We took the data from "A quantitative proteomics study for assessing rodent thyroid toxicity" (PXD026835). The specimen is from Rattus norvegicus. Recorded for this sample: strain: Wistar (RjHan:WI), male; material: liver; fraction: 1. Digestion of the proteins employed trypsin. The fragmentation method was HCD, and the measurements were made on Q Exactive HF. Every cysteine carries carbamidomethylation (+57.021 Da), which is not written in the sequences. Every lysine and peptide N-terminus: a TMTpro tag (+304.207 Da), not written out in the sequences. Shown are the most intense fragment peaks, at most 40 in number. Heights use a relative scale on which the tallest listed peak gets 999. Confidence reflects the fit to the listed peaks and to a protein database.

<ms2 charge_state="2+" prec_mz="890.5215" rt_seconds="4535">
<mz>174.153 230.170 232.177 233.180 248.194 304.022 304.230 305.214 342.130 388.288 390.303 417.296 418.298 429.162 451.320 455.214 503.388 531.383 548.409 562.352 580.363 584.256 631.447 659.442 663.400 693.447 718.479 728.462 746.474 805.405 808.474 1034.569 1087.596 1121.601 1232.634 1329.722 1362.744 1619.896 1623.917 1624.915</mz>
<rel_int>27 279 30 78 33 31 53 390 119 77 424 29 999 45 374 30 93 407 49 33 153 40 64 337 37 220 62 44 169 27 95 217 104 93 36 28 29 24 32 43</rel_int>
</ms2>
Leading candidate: LIQSPEDLEK
Certainty: 99%
PTMs: only the fixed ones
Calculated mass: 1779.0275 Da
Precursor error: +0.5 ppm
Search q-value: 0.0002
Neutral mass: 1779.028 Da
Order not shown by the fragments: P5-E6
Peak labels:
305.214 → cleaved tag
342.130 → internal PED
390.303 → a1
418.298 → b1
429.162 → internal SPED
451.320 → y1
455.214 → internal PEDL
503.388 → a2
531.383 → b2
562.352 → y2-H2O
580.363 → y2
584.256 → internal PEDLE
631.447 → a3
659.442 → b3
693.447 → y3
718.479 → a4
728.462 → b4-H2O
746.474 → b4
808.474 → y4
1034.569 → y6
1087.596 → b7
1121.601 → y7
1232.634 → y8-NH3
1329.722 → b9
1362.744 → y9